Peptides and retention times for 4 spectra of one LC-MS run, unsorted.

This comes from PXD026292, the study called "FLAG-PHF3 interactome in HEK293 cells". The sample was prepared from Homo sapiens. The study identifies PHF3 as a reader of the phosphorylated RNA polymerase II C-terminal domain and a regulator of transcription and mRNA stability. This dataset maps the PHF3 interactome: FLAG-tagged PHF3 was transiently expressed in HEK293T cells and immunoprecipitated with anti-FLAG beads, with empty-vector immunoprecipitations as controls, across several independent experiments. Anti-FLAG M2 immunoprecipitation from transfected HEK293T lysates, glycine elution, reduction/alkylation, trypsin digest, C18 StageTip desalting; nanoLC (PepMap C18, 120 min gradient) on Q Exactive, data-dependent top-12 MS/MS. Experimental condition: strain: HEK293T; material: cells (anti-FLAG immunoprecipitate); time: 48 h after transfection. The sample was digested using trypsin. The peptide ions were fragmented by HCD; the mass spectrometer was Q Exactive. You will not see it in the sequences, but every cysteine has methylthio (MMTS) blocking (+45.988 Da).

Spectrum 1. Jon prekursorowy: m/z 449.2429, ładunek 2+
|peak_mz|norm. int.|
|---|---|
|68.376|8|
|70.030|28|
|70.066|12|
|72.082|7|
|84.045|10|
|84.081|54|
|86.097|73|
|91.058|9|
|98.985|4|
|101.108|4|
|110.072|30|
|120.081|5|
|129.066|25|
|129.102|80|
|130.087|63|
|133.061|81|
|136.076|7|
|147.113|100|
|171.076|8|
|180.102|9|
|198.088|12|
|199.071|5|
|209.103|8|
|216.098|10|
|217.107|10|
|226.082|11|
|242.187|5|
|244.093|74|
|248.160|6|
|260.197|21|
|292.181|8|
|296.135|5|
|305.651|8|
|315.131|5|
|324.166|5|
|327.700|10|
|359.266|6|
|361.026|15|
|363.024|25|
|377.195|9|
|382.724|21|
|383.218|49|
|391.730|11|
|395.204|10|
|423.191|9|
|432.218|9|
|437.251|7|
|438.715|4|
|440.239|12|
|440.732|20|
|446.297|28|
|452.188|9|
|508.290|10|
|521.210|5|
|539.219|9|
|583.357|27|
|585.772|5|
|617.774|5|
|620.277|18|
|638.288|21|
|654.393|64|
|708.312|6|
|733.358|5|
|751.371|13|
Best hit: N(deam)QAHSVLK
Confidence: secure, 98%
Peak labels: 72.082 is V immonium, 84.045 is Q-NH3 immonium, 84.081 is K-NH3 immonium, 86.097 is L/I immonium, 101.108 is K immonium, 110.072 is H immonium, 129.102 is y_1-H2O, 130.087 is y_1-NH3, 147.113 is y_1, 209.103 is int(AH), 216.098 is a_2, 226.082 is b_2-H2O, 242.187 is y_2-H2O, 244.093 is b_2, 260.197 is y_2, 292.181 is y_5++, 296.135 is int(AHS), 315.131 is b_3, 324.166 is int(HSV), 327.700 is y_6++, 359.266 is y_3, 382.724 is y_7-H2O++, 383.218 is y_7-NH3++, 391.730 is y_7++, 395.204 is int(AHSV), 437.251 is int(HSVL), 440.239 is prec-H2O++, 440.732 is prec-NH3++, 446.297 is y_4, 452.188 is b_4, 521.210 is b_5-H2O, 539.219 is b_5, 583.357 is y_5, 620.277 is b_6-H2O, 638.288 is b_6, 654.393 is y_6, 733.358 is b_7-H2O, 751.371 is b_7
Eluted at 25.6 min

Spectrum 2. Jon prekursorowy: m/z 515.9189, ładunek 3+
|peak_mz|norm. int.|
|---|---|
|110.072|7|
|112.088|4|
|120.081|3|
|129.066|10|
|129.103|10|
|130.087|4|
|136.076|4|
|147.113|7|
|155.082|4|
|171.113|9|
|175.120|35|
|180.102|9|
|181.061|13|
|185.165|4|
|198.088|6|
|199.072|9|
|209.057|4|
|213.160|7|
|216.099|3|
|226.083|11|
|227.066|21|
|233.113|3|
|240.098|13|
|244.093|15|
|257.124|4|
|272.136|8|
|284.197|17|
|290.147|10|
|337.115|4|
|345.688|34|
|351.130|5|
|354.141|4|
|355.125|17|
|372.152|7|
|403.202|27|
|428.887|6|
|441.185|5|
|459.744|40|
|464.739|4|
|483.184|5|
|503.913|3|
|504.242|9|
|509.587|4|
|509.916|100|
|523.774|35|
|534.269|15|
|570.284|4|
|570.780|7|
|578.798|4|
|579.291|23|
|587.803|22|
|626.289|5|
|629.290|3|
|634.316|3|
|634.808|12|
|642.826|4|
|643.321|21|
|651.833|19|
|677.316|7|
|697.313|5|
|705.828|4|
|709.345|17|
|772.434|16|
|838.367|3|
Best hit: QDQQQLDRPFN(deam)R
Confidence: secure, 98%
Peak labels: 112.088 is R-NH3 immonium, 120.081 is F immonium, 175.120 is y_1, 216.099 is a_2, 226.083 is b_2-H2O, 227.066 is b_2-NH3, 244.093 is b_2, 257.124 is int(QQ), 272.136 is y_2-H2O, 290.147 is y_2, 345.688 is y_5++, 354.141 is b_3-H2O, 355.125 is b_3-NH3, 372.152 is b_3, 403.202 is y_6++, 459.744 is y_7++, 483.184 is b_4-NH3, 509.916 is prec-H2O+++, 523.774 is y_8++, 534.269 is y_4, 578.798 is y_9-H2O++, 579.291 is y_9-NH3++, 587.803 is y_9++, 642.826 is y_10-H2O++, 643.321 is y_10-NH3++, 651.833 is y_10++, 677.316 is b_11-H2O++, 709.345 is y_11++, 838.367 is b_7-H2O
Eluted at 61.6 min

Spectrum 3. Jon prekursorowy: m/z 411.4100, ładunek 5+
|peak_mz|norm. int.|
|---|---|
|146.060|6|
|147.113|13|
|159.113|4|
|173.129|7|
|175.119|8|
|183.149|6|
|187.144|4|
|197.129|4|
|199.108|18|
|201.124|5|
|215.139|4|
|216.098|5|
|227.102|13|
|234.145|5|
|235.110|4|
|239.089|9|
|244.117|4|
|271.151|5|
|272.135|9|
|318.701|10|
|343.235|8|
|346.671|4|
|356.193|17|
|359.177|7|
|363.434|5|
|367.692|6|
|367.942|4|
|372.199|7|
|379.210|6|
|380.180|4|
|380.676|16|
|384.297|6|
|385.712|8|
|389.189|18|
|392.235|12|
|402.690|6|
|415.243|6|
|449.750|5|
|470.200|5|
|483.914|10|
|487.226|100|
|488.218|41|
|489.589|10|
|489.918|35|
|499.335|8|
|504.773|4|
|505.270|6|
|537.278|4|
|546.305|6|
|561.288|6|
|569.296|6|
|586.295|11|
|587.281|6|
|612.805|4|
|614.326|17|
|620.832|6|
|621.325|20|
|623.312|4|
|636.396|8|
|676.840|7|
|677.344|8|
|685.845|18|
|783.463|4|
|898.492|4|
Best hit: RNTDVPESQQN(deam)FHRPVK
Confidence: secure, 99%
Peak labels: 147.113 is y_1, 197.129 is int(VP), 199.108 is int(PE-CO), 216.098 is int(NT), 227.102 is int(PE), 235.110 is b_4-H2O++, 244.117 is b_4++, 271.151 is b_2, 318.701 is y_5++, 343.235 is y_3, 372.199 is b_3, 392.235 is y_6++, 449.750 is y_7++, 470.200 is b_4-NH3, 487.226 is b_4, 489.918 is y_12+++, 499.335 is y_4, 505.270 is y_8-NH3++, 569.296 is y_9-NH3++, 586.295 is b_5, 612.805 is y_10-NH3++, 621.325 is y_10++, 636.396 is y_5, 676.840 is y_11-H2O++, 677.344 is y_11-H2O++ 13C, 685.845 is y_11++, 783.463 is y_6, 898.492 is y_7
Eluted at 40.1 min

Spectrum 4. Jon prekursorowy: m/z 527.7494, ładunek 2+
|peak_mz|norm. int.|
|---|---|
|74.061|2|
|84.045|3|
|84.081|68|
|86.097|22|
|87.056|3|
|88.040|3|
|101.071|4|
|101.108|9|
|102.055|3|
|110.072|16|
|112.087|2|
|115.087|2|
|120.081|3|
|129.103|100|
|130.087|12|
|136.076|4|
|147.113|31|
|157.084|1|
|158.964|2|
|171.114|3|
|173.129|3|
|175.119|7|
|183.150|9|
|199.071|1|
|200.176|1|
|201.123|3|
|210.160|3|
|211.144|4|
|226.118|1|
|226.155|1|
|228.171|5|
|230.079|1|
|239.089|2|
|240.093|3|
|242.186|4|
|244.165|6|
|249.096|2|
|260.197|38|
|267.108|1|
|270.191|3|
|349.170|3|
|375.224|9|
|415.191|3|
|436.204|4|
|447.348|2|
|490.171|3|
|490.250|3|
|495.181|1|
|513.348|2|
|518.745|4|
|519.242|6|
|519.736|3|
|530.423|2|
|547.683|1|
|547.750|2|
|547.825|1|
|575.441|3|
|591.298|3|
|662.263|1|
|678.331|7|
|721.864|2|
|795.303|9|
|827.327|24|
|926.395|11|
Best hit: KVCSTN(deam)DLK
Confidence: secure, 99%
Peak labels: 74.061 is T immonium, 84.081 is K-NH3 immonium, 86.097 is L/I immonium, 88.040 is D immonium, 101.108 is a_1, 129.103 is y_1-H2O, 130.087 is y_1-NH3, 147.113 is y_1, 200.176 is a_2, 210.160 is b_2-H2O, 211.144 is b_2-NH3, 228.171 is b_2, 242.186 is y_2-H2O, 260.197 is y_2, 349.170 is a_3, 375.224 is y_3, 490.250 is y_4, 518.745 is prec-H2O++, 591.298 is y_5, 662.263 is b_6-H2O, 678.331 is y_6, 795.303 is b_7, 827.327 is y_7, 926.395 is y_8
Eluted at 38.5 min